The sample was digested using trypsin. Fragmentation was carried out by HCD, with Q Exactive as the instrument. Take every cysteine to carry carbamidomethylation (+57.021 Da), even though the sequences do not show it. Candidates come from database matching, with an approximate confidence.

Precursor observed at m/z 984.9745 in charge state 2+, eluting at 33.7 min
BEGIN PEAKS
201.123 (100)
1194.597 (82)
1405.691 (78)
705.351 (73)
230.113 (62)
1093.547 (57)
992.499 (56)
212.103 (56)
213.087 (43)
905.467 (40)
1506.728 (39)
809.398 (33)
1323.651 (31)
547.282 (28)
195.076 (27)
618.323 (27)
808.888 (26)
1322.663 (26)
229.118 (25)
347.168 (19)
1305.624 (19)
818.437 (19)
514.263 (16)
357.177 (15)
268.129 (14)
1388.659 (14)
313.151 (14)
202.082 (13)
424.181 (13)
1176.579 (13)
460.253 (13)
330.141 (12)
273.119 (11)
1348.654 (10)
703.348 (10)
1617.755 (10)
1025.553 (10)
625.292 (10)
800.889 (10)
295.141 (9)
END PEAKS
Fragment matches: 347.168: y3 +GDR | 460.253: y4 +L | 547.282: y5 +S | 618.323: y6 +A | 705.351: y7 +S | 818.437: y8 +L | 905.467: y9 +S | 992.499: y10 +S | 1093.547: y11 +T | 1194.597: y12 +T | 1322.663: y13 +Q | 273.119: y2-NH3 | 330.141: y3-NH3 | 1176.579: y12-H2O | 1305.624: y13-NH3 | 1405.691: y14-H2O | 703.348: y14-H2O++ | 201.123: SL internal | 212.103: TQ-H2O internal | 230.113: TQ internal
Assignment: [Acetyl]-DIQM[Oxidation]TQTTSSLSASLGDR
Posterior probability: 90%
Other candidates: nothing close
Chemical formula: C78H133N23O34S
Error: +12.1 ppm
Cleavages seen: 11 of 17
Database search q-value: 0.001
Residues the ladder does not order: D1-T5, G16-R18